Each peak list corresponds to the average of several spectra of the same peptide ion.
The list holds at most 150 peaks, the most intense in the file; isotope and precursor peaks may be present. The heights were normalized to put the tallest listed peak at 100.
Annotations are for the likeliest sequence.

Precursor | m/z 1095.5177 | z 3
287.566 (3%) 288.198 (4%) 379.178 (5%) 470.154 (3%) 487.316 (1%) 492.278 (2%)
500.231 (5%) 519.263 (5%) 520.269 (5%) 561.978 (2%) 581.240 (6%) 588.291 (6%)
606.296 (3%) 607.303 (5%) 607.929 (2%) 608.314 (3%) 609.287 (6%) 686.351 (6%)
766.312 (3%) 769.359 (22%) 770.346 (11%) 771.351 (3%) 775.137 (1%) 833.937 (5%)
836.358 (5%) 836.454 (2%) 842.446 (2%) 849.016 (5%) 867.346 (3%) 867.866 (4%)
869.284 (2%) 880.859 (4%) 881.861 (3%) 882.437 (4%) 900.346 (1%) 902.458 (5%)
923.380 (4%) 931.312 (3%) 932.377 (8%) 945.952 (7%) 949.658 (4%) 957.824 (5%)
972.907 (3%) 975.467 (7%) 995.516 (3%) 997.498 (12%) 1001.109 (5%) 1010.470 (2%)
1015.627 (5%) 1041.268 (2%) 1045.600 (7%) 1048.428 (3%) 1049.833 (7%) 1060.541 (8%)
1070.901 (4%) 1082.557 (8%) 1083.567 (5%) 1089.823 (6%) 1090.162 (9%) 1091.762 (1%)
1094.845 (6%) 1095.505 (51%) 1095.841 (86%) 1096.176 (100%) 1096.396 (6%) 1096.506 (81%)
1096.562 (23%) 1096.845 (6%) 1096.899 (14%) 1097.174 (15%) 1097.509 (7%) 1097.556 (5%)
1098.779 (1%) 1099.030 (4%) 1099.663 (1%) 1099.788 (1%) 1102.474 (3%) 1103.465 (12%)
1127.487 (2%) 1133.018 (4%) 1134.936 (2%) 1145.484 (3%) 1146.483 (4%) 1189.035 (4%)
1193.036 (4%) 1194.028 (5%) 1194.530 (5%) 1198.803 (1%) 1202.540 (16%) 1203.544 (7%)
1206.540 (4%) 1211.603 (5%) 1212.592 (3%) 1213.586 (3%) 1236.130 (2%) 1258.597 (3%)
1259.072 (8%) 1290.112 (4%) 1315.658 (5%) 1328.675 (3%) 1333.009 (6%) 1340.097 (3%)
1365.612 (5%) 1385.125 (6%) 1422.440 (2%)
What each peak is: y2 288.198; y4 519.263; b5 581.240; y5-H2O 588.291; y5 606.296; y6 769.359; b15++ 880.859; y7 882.437; y8 995.516; y9 1082.557; y9 isotope 1083.567; precursor-NH3+++ 1089.823; precursor-NH3+++ isotope 1090.162; precursor+++ 1095.505; precursor+++ isotope 1095.841; precursor+++ 2nd isotope 1096.176; precursor+++ 3rd isotope 1096.506; b20++ 1145.484; b21-H2O++ 1193.036; y10 1211.603; y10 isotope 1212.592; y10 2nd isotope 1213.586; b22++ 1258.597; b23++ 1340.097
Peptide matches:
* ISGYC[Carbamidomethyl]EQNDVHSPC[Carbamidomethyl]LTVIESLLYSAC[Carbamidomethyl]LR (90%)
Modifications: carbamidomethylation on C5, carbamidomethylation on C14 and carbamidomethylation on C26; Theoretical neutral mass: 3283.5312 Da; Cleavages seen: 10 of 27; Residues the ladder does not order: I1-C5, E6-L15, T16-I18, A25-C26, L27-R28

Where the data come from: Species of origin: Zea mays. For these spectra the fragmentation method was CID.